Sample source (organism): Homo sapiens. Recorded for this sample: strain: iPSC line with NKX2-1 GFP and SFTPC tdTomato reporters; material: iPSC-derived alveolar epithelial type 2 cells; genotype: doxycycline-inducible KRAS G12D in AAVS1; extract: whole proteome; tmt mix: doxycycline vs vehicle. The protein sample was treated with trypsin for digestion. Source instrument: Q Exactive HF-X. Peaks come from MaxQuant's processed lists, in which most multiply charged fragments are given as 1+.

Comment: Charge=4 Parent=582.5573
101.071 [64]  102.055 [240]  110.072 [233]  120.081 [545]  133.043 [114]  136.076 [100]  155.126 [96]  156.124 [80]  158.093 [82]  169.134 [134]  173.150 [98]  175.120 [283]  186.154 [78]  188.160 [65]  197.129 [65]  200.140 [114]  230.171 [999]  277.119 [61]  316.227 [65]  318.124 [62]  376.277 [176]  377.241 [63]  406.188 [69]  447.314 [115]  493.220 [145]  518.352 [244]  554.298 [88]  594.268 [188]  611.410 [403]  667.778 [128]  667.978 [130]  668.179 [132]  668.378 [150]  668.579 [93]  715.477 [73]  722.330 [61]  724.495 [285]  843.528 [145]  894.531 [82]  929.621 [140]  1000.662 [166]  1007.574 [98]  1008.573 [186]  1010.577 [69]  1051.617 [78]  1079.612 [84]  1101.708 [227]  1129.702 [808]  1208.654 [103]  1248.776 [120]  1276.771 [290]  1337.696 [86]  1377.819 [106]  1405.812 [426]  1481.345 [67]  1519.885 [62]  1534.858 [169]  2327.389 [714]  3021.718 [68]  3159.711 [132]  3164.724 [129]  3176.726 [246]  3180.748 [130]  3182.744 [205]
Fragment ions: immonium Q (101.071); immonium E (102.055); immonium F (120.081); immonium C(cam) (133.043); y1-NH3 (158.093); y1 (175.120); cleaved tag (230.171); y2-NH3 (318.124); y3 (406.188); y4 (493.220); y5 (594.268); y6 (722.330); b4 (929.621); b5 (1000.662); a6 (1101.708); b6 (1129.702); a7 (1248.776); b7 (1276.771); a8 (1377.819); b8 (1405.812); b9 (1534.858)
Suggested sequence: (+229.16)-QK(+229.16)LTAEFEEAQTSAC(+57.02)R
Estimated confidence: 99%
Modifications: a TMT 6/10/11-plex tag on the N-terminus, a TMT 6/10/11-plex tag on K2 and carbamidomethylation on C15; Formula: C93[13C]8H165N25[15N]2O33S; Monoisotopic mass: 2326.1993 Da; Mass error: +0.3 ppm; Share of listed intensity explained: 47%; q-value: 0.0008; Source protein: Ribosome-binding protein 1 (RRBP1, Q9P2E9); Protein positions: 1309-1324; Protein's organism: Homo sapiens; Neutral mass: 2326.200 Da; Order taken from the database: Q1-T4, A14-C15